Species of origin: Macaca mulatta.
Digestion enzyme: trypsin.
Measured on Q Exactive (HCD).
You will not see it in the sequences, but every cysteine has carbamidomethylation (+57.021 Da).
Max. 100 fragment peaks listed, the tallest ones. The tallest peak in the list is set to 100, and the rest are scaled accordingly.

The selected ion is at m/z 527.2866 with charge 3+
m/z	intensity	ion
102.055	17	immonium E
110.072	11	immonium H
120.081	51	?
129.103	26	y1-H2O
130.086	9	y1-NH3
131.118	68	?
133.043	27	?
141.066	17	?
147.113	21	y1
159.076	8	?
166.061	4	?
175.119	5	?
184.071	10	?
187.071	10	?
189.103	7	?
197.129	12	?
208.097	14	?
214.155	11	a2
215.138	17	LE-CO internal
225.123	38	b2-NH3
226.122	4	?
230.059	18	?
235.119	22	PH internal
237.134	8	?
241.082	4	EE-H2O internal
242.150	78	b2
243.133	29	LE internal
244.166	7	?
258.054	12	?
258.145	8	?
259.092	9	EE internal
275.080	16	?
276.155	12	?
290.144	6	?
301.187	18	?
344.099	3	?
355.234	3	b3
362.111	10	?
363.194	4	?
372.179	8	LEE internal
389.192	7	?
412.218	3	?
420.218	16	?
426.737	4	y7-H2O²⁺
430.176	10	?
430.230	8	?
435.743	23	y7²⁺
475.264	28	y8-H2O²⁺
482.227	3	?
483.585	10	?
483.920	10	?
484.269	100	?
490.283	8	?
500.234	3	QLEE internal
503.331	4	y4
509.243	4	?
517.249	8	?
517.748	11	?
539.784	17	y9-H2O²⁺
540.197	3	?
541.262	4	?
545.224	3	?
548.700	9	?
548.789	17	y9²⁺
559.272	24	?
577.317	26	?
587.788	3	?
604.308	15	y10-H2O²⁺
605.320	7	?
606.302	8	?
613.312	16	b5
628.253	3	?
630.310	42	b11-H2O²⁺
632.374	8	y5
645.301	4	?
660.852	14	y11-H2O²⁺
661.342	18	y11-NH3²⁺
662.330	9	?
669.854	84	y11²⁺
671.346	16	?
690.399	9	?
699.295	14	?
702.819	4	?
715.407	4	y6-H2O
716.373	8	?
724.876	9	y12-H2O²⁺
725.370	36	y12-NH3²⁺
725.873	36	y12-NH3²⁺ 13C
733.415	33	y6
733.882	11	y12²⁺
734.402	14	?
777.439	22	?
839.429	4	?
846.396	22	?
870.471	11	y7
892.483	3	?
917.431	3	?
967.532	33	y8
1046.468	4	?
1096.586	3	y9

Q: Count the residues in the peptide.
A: A total of 13 residues.

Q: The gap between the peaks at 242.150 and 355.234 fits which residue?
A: Peak-to-peak difference 113.084; matches leucine or isoleucine (L/I), residue mass 113.084.

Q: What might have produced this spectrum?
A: LQLEEPHTETVRK
Certainty: 0.99
Could also be: nothing close

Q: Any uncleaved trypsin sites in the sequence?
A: Count: 1. Location: after R12.

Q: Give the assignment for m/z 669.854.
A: The ion y11²⁺ gives the peak at m/z 669.854; it corresponds to the last 11 residues (LEEPHTETVRK), charge 2+.

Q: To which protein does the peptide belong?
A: Alpha-2-macroglobulin (A2M, I0FKF5), residues 721 to 733; it is shared, with other genes numbering 2.